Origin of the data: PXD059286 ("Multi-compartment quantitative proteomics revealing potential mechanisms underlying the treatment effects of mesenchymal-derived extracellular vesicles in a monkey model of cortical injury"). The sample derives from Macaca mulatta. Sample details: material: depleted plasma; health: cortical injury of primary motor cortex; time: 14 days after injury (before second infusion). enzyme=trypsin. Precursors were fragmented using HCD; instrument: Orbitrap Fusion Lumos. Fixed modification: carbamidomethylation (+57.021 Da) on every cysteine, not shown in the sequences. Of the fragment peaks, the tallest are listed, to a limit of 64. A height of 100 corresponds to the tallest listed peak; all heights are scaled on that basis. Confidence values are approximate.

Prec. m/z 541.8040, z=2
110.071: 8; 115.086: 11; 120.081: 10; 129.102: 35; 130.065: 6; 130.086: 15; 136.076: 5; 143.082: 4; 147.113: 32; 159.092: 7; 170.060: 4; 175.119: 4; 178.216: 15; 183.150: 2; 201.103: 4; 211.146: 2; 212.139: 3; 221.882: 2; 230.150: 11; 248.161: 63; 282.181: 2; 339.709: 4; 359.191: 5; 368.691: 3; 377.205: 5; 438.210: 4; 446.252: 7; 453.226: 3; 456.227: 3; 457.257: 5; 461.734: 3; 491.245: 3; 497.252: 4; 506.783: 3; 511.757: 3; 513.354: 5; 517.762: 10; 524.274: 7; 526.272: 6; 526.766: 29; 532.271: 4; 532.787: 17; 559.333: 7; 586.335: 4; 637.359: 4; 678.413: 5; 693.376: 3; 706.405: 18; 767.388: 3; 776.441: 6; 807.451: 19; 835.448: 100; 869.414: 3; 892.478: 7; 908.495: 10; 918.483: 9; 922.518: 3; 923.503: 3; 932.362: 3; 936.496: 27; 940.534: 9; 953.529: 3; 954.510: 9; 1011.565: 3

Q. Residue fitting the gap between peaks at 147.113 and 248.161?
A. The gap comes to 101.048. The residue that fits is threonine (T), residue mass 101.048.

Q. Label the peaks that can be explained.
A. a2 115.09; immonium F 120.08; y1-H2O 129.10; y1-NH3 130.09; b2 143.08; y1 147.11; y2-H2O 230.15; y2 248.16; y3-H2O 359.19; y3 377.21; b4 446.25; y4 524.27; b5 559.33; y5 637.36; a6 678.41; b6 706.41; y6-NH3 776.44; a7 807.45; b7 835.45; a8 908.50; b8-H2O 918.48; y7-H2O 922.52; y7-NH3 923.50; b8 936.50; y7 940.53; y8 1011.57

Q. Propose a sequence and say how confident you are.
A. AAFRLFETK
Certainty: near certain
Other possibilities: nothing close